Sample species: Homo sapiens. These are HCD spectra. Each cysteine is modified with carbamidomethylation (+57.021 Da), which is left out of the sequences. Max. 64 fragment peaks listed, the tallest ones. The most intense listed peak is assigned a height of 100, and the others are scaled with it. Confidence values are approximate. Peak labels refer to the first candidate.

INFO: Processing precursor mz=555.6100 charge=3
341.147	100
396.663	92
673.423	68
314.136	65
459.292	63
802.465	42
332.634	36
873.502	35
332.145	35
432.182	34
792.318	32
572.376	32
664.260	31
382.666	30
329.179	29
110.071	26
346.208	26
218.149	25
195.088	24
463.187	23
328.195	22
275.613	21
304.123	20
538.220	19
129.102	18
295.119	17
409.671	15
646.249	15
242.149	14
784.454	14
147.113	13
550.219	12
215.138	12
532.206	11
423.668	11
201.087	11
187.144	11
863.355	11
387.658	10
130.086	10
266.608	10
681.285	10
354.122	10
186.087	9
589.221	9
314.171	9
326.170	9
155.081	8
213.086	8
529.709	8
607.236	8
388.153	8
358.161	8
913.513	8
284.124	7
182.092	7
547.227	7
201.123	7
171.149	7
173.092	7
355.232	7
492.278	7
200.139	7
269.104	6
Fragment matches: imm(H) = 110.071, y1-H2O+ = 129.102, y1-NH3+ = 130.086, y1+ = 147.113, internal AE-CO = 173.092, internal GQ = 186.087, internal TL-CO = 187.144, b2+ = 195.088, y2-H2O+ = 200.139, internal AE = 201.087, y2-NH3+ = 201.123, internal TL = 215.138, y2+ = 218.149, internal LQ = 242.149, b5-H2O++ = 266.608, internal HM = 269.104, b5++ = 275.613, b6-H2O++ = 295.119, b6++ = 304.123, b3-H2O+ = 314.136, y3-H2O+ = 328.195, y3-NH3+ = 329.179, b3+ = 332.145, b7++ = 332.634, y3+ = 346.208, internal LLQ = 355.232, b8-H2O++ = 387.658, b8-NH3++ = 388.153, b8++ = 396.663, b9-NH3++ = 423.668, b9++ = 432.182, y4+ = 459.292, b4+ = 463.187, y9-H2O++ = 492.278, b5-H2O+ = 532.206, b11-H2O++ = 538.220, b11++ = 547.227, b5+ = 550.219, y5+ = 572.376, b6+ = 607.236, b7-H2O+ = 646.249, b7+ = 664.260, y6+ = 673.423, y7-H2O+ = 784.454, b8+ = 792.318, y7+ = 802.465, b9+ = 863.355, y8+ = 873.502
Proposed sequence: HGHMSGGQAETLLQAK (very strong)
Mods: none
Molecular formula: C69H113N23O23S
Calculated monoisotopic mass: 1663.8100 Da
Mass error: -1.1 ppm
Share of listed intensity explained: 81%
Bond coverage: 14 of 15
Source protein: Tyrosine-protein phosphatase non-receptor type 6 (PTPN6, P29350)
Measured neutral mass: 1663.808 Da